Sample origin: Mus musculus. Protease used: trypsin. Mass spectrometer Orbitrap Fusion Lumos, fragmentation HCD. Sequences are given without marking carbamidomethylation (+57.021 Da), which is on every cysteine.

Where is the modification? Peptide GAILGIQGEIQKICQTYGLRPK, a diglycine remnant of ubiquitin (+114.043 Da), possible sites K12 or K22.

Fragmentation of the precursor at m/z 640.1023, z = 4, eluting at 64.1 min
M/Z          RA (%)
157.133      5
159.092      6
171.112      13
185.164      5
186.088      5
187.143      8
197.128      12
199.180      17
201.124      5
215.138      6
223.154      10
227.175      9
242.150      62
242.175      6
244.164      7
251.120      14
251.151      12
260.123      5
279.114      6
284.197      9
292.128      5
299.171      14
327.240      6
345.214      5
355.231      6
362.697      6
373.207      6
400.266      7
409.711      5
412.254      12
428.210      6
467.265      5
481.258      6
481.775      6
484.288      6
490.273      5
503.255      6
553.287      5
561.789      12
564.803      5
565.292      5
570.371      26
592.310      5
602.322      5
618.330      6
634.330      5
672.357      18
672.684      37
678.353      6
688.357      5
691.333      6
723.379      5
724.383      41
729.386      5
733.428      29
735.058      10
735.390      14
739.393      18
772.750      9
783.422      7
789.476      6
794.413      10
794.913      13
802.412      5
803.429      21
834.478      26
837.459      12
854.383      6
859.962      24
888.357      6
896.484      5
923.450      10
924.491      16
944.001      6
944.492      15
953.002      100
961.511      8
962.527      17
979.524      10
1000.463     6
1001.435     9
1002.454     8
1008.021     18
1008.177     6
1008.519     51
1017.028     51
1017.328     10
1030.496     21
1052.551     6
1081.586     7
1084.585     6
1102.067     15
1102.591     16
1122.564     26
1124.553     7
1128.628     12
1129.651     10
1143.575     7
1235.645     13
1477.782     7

A modification at K12 accounts for y(5) at 570.371, y(6) at 733.428 and y(7) at 834.478, whereas one at K22 does not. site: K12 | peptide: GAILGIQGEIQK[GG]ICQTYGLRPK.

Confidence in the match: 0.99
Peak labels: y(2) +PK 244.164, y(3) +R 400.266, y(5) +GL 570.371, y(6) +Y 733.428, y(7) +T 834.478, y(8) +Q 962.527, y(8) 2+ 481.775, y(9) +C 1122.564, y(9) 2+ 561.789, y(10) +I 1235.645, y(10) 2+ 618.330, y(11) +K[GG] 1477.782, y(11) 2+ 739.393, y(12) 2+ +Q 803.429, y(13) 2+ +I 859.962, y(14) 2+ +E 924.491, y(15) 2+ +G 953.002, y(16) 2+ +Q 1017.028, y(16) 3+ 678.353, y(18) 2+ +GI 1102.067, y(18) 3+ 735.058, y(19) 3+ +L 772.750, b(3) +GAI 242.150, b(4) +L 355.231, b(5) +G 412.254, y(12)-H2O 2+ 794.413, y(12)-NH3 2+ 794.913, y(15)-H2O 2+ 944.001, y(15)-NH3 2+ 944.492, y(16)-H2O 2+ 1008.021, y(16)-NH3 2+ 1008.519, int. LG 171.112, int. QG 186.088, int. IL-CO 199.180, int. IL 227.175, int. ILG 284.197, int. GIQ 299.171, int. IQGE 428.210, int. IQK[GG] 484.288, int. YGLR 490.273, y(18) 3+ 13C 735.390